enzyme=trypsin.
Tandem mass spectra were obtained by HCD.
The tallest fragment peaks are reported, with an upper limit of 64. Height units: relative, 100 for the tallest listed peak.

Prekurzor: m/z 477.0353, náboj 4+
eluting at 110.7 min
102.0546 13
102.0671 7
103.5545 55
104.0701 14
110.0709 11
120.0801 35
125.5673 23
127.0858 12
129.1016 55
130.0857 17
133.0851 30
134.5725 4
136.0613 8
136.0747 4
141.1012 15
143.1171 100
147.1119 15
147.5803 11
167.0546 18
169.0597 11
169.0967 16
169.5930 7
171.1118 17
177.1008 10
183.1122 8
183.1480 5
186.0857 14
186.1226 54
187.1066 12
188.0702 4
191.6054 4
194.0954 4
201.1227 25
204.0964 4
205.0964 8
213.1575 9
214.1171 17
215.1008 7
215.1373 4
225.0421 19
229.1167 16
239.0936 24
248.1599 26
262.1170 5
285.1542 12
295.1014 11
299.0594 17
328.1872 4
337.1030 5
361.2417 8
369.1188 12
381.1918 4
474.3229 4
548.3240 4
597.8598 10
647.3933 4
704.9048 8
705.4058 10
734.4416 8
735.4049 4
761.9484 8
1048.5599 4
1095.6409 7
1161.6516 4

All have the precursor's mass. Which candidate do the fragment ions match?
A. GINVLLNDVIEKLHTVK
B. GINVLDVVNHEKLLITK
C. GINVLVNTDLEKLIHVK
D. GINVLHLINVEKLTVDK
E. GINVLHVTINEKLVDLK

Result: B, GINVLDVVNHEKLLITK.

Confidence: 99%
What each peak is: 102.0546 (imm. E) | 110.0709 (imm. H) | 129.1016 (y1-H2O) | 130.0857 (y1-NH3) | 143.1171 (a2) | 147.1119 (y1) | 171.1118 (b2) | 248.1599 (y2) | 285.1542 (b3) | 328.1872 (int. VLD) | 361.2417 (y3) | 474.3229 (y4) | 548.3240 (y9++) | 597.8598 (y10++) | 647.3933 (y11++) | 704.9048 (y12++) | 705.4058 (y12++ iso1) | 1095.6409 (y9)